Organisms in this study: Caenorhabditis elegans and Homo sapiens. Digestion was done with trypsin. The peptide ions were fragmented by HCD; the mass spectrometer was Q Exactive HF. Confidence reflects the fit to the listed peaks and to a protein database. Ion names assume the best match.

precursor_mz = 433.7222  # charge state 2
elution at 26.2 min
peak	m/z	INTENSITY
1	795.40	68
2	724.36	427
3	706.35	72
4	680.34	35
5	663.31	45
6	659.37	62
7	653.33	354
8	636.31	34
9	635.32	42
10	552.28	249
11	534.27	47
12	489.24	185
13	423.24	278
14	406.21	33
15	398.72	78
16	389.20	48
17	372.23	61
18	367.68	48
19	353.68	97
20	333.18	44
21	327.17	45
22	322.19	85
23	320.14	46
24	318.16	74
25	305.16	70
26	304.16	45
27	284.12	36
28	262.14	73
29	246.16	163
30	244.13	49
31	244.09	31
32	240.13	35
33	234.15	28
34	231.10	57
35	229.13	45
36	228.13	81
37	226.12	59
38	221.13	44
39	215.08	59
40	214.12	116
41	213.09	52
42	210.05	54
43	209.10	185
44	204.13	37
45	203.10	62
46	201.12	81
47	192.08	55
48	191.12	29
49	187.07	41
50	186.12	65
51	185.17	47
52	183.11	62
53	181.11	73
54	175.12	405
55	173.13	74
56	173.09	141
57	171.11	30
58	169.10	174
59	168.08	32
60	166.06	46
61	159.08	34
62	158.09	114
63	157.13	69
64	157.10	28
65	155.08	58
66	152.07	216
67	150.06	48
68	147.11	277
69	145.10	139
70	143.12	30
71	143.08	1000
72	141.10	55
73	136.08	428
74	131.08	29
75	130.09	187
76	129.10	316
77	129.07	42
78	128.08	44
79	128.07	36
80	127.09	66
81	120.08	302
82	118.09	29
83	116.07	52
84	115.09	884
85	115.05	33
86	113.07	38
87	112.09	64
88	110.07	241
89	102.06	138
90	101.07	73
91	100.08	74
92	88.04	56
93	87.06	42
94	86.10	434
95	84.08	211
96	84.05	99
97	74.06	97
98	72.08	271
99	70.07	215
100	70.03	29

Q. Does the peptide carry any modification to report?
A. No.

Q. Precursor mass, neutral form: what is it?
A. It is 865.430 Da, since (m/z − 1.00728) × 2 gives that value.

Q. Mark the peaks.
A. 175.12 y1, 322.19 y2, 423.24 y3, 552.28 y4, 653.33 y5, 327.17 y5(2+), 724.36 y6, 795.40 y7, 143.08 b2, 214.12 b3, 158.09 y1-NH3, 305.16 y2-NH3, 406.21 y3-NH3, 534.27 y4-H2O, 635.32 y5-H2O, 318.16 y5-H2O(2+), 706.35 y6-H2O, 353.68 y6-H2O(2+), 389.20 y7-H2O(2+), 115.09 a2, 186.12 a3, 145.10 int. AT-CO, 155.08 int. AT-H2O, 173.09 int. AT, 203.10 int. TE-CO, 213.09 int. TE-H2O, 226.12 int. AAT-H2O, 231.10 int. TE, 244.13 int. AAT, 74.06 immonium T, 84.05 immonium E-H2O, 102.06 immonium E, 112.09 immonium R-NH3, 120.08 immonium F

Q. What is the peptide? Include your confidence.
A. AAATETFR
Match confidence: 99%

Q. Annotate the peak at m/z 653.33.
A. What appears at m/z 653.33 is y5, namely the last 5 residues (TETFR), charge 1+.

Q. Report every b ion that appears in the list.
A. b2 and b3.

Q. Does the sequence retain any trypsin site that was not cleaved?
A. None present.

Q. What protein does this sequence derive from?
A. MYOsin heavy chain structural genes (myo-5, Q21000, Caenorhabditis elegans), residues 1486 to 1493.